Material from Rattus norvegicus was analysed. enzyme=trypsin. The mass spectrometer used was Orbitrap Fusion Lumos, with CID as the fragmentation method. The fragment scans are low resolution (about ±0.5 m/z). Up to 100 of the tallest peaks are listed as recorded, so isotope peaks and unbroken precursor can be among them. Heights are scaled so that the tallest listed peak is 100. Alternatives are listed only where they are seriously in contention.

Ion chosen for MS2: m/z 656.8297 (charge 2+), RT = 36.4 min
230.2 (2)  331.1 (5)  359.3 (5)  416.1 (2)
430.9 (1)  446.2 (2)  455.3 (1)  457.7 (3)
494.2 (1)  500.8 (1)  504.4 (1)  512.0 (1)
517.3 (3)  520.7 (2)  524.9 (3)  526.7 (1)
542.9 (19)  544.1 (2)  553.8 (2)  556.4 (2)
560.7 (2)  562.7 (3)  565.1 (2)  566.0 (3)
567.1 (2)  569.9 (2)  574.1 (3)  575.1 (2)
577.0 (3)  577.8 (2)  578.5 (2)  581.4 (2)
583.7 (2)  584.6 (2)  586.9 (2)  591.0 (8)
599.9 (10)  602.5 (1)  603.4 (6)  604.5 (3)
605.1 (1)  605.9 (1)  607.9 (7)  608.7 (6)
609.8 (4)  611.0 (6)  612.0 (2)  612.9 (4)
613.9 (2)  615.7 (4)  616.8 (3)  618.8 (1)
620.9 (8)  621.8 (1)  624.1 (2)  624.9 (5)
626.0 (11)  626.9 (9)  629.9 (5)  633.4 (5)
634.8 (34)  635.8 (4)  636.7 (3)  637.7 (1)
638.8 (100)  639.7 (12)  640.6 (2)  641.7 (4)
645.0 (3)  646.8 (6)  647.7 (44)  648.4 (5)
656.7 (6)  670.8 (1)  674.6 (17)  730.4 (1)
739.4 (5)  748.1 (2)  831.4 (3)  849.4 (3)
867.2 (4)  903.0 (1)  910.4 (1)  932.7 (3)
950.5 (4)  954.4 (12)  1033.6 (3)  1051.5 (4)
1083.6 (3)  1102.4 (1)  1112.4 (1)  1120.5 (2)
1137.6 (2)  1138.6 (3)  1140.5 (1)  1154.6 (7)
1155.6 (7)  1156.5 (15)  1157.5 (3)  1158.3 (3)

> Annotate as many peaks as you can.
{"739.4": "y(7)+", "954.4": "y(9)+ +SQ", "359.3": "b(1)+ +(+229.16)-E", "950.5": "b(7)+", "1051.5": "b(8)+ +T", "1138.6": "b(9)+ +S", "831.4": "b(6)-H2O+", "1033.6": "b(8)-H2O+", "633.4": "a(4)+", "647.7": "parent-H2O++"}

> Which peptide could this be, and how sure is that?
(+229.16)-ESQSSTTTSR
Probability correct: 0.99

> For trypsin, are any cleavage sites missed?
No missed sites.

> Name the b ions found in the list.
b1, b7, b8 and b9.